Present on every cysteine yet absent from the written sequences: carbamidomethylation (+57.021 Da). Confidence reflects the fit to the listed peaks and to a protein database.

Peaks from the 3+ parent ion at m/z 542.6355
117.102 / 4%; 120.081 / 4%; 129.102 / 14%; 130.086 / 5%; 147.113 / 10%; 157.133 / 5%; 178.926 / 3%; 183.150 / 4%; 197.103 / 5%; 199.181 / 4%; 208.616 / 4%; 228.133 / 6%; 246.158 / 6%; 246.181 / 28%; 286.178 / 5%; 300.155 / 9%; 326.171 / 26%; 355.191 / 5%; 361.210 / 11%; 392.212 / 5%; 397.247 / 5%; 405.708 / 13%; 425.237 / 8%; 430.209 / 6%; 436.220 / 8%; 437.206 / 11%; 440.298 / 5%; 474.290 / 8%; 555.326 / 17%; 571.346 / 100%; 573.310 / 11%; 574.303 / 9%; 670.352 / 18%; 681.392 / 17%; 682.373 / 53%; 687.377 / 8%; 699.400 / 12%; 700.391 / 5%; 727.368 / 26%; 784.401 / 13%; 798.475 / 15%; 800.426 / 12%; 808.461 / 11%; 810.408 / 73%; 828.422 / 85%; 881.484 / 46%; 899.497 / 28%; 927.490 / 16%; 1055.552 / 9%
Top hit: GRILDN(deam)GTVQPLDVK
Confidence: 99%
Calculated mass: 1624.8784 Da; Intensity explained: 78%; Bonds covered: 11 of 14; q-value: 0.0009; Protein match: Co-chaperonin GroES (groES, P0A1D5); Taxon: Salmonella typhimurium; Residues the ladder does not order: G1-L4
Identified fragments: y5 (571.346); b8 (828.422); b8-H2O (810.408); y6-NH3 (682.373); a9 (899.497); y2 (246.181); b7 (727.368); int(PLD) (326.171); b6 (670.352); y6-H2O (681.392); b5 (555.326); b9 (927.490); y7 (798.475); y1-H2O (129.102); b8-H2O²⁺ (405.708); a8 (800.426); y6 (699.400); y3 (361.210); y1 (147.113); b10 (1055.552); y4 (474.290); int(PLDV) (425.237); int(VQ) (228.133); y1-NH3 (130.086); b7-H2O²⁺ (355.191); b4 (440.298); y5²⁺ (286.178); b2-NH3 (197.103)

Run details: Sample species: Salmonella enterica subsp. enterica serovar Typhimurium str. 14028S. Sample details: strain: 14028s (NCTC 12023); genotype: wild type; material: whole cell lysate; treatment: growth temperature 20 °C; medium: LB medium. Proteins were cut into peptides with trypsin. The experiment used Q Exactive as its mass spectrometer.